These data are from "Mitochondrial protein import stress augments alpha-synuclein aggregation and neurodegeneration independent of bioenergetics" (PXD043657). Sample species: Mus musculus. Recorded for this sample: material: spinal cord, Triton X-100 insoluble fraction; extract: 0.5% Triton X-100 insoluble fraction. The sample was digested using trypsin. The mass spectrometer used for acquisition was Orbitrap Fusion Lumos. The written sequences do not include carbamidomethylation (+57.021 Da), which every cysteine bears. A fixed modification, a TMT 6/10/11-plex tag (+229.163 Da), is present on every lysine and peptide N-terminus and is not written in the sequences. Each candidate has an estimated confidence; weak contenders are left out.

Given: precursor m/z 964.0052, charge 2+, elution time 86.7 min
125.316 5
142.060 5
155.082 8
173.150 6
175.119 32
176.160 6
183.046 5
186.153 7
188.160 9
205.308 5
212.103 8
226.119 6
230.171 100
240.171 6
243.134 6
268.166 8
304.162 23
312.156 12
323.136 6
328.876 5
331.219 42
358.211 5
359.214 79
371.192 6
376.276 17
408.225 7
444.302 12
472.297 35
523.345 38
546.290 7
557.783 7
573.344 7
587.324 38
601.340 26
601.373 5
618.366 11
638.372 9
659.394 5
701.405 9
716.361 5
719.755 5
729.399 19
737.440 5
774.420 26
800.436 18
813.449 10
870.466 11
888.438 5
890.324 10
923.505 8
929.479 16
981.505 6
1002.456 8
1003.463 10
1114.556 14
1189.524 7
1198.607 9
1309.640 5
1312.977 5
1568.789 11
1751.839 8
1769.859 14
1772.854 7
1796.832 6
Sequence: ELEQAEQGPGLLEER
Estimated confidence: secure, 99%
Mods: only the fixed ones | Formula: C79[13C]4H136N21[15N]O30 | Calculated monoisotopic mass: 1925.9897 Da | Precursor mass error: +3.2 ppm | Bonds covered: 11 of 14 | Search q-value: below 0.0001 | Protein: Double C2-like domain-containing protein alpha (Doc2a, Q7TNF0) | Protein's organism: Mus musculus | Precursor neutral mass: 1925.996 Da | Order not shown by the fragments: P9-L11, L12-E13
Marked peaks: 175.119 [y1], 304.162 [y2], 546.290 [y4], 813.449 [y7], 870.466 [y8], 1198.607 [y11], 1568.789 [y14], 359.214 [b1], 472.297 [b2], 601.340 [b3], 729.399 [b4], 800.436 [b5], 929.479 [b6], 1114.556 [b8], 981.505 [y9-NH3], 1309.640 [y12-NH3], 331.219 [a1], 444.302 [a2], 573.344 [a3], 701.405 [a4], 155.082 [internal-GP], 212.103 [internal-GPG], 243.134 [internal-LE], 268.166 [internal-PGL], 371.192 [internal-LEQ], 230.171 [cleaved tag]
Likely interfering peptide: ELDENGDGEVDFK (2+, m/z 962.98): 376.276 [y1], 523.345 [y2], 587.324 [b3], 638.372 [y3], 737.440 [y4], 923.505 [y6], 1002.456 [b7]